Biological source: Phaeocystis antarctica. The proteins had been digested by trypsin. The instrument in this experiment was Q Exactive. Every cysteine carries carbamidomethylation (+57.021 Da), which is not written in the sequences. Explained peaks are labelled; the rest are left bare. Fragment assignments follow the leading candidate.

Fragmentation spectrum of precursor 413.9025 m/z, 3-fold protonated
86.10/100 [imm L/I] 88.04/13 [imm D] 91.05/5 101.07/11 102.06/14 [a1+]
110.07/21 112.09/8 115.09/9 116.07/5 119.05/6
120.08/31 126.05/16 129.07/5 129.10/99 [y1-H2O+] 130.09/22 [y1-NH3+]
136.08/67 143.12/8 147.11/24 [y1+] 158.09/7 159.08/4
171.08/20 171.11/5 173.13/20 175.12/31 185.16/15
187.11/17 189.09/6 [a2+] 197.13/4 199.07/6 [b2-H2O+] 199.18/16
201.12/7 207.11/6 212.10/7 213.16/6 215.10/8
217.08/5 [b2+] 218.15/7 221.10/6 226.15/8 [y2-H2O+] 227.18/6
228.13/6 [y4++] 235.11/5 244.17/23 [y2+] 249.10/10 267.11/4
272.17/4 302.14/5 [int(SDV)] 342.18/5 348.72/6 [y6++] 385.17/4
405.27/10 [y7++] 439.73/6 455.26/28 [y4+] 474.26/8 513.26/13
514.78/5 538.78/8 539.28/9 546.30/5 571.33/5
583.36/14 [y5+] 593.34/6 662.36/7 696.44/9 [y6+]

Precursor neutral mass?
(m/z − 1.00728) × 3 = 1238.686 Da.

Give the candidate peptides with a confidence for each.
1. ESDVLLKPNPK 0.99

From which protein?
BSD domain-containing protein (PANT1444_LOCUS10374, A0A7S0ELI8), residues 47 to 57.

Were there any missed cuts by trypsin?
None were missed.